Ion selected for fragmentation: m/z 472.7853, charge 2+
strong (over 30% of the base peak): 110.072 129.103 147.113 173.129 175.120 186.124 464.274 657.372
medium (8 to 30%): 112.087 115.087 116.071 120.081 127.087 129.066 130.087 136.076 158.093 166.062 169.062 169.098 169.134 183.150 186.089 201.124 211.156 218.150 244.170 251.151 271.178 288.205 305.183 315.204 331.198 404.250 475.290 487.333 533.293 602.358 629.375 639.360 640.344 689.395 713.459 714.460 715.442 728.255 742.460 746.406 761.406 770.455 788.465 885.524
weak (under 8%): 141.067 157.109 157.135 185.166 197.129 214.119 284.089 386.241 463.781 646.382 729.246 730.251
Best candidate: RVNLSSIR
Certainty: 99%
Modified residues: none; Calculated monoisotopic mass: 943.5563 Da; Bonds covered: 4 of 7; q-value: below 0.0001; Precursor neutral mass: 943.556 Da
Marked peaks:
| m/z | ion |
|---|---|
| 175.120 | y1 |
| 464.274 | prec-NH3²⁺ |
| 657.372 | b6 |
| 742.460 | a7 |
| 158.093 | y1-NH3 |
| 788.465 | y7 |
| 689.395 | y6 |
| 770.455 | b7 |
| 112.087 | immonium R-NH3 |
| 640.344 | b6-NH3 |
| 288.205 | y2 |
| 629.375 | a6 |
| 271.178 | y2-NH3 |
| 639.360 | b6-H2O |
| 463.781 | prec-H2O²⁺ |
| 157.109 | y1-H2O |

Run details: Enzymatic digestion was performed using trypsin. Tandem mass spectra were obtained by HCD.